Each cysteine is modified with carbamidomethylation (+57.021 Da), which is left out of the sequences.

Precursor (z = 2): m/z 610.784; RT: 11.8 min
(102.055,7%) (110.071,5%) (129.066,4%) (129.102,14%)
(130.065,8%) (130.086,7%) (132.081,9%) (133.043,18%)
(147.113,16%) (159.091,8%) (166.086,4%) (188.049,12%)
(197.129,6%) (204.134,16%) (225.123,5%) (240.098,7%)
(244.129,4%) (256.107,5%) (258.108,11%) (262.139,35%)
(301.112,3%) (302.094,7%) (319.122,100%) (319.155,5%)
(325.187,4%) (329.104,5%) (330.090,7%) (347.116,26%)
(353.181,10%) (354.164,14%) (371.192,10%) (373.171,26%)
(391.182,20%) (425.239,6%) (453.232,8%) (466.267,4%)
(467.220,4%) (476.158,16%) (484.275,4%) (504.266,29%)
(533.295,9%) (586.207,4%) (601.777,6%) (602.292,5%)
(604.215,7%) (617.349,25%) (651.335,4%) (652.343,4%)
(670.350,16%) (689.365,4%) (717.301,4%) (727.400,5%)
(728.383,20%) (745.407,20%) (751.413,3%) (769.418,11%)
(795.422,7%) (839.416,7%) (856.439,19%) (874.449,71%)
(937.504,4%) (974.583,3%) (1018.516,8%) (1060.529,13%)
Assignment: CWEQLLEDK - 99%
PTMs: only the fixed ones
Explained intensity: 72%
Backbone bonds with an ion: 8 of 8
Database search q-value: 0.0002
Labelled peaks: 147.113 (y1) | 262.139 (y2) | 391.182 (y3) | 504.266 (y4) | 617.349 (y5) | 745.407 (y6) | 874.449 (y7) | 1060.529 (y8) | 347.116 (b2) | 476.158 (b3) | 604.215 (b4) | 717.301 (b5) | 129.102 (y1-H2O) | 130.086 (y1-NH3) | 244.129 (y2-H2O) | 373.171 (y3-H2O) | 727.400 (y6-H2O) | 728.383 (y6-NH3) | 856.439 (y7-H2O) | 329.104 (b2-H2O) | 586.207 (b4-H2O) | 133.043 (a1) | 319.122 (a2) | 601.777 (p-H2O²⁺) | 240.098 (internal EQ-H2O) | 258.108 (internal EQ) | 353.181 (internal EQL-H2O) | 371.192 (internal EQL) | 484.275 (internal EQLL) | 102.055 (Imm-E) | 159.091 (Imm-W)

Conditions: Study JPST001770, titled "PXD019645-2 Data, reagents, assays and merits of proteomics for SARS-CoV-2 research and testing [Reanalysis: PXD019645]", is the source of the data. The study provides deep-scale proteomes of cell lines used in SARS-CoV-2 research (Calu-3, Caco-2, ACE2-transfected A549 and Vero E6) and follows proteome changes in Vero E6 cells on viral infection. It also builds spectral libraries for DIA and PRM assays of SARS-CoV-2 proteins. The enzyme used for digestion was trypsin. What were the spectra measured on? Orbitrap Fusion Lumos.